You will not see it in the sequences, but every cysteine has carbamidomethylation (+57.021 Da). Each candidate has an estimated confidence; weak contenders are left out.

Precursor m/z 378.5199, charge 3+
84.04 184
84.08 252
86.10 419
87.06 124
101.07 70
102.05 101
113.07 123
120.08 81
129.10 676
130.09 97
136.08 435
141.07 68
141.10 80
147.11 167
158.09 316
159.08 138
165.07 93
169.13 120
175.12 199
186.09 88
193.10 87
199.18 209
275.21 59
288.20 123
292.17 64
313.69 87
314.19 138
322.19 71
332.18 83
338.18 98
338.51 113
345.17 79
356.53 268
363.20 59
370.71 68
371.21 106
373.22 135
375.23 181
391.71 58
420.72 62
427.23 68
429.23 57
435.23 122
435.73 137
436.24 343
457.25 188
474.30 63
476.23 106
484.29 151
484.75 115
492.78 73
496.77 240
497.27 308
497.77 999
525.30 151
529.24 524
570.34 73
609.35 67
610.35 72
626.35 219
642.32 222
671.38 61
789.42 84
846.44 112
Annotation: none made
Top candidate: no reliable match
Measured neutral mass: 1132.538 Da

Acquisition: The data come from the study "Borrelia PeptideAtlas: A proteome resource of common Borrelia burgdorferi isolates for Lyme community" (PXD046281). The sample analysed here came from Borreliella burgdorferi. Sample details: run type: fraction series; strain: B31-5A4; extract: total proteome, high pH reversed-phase fractionation; fraction: fraction 1.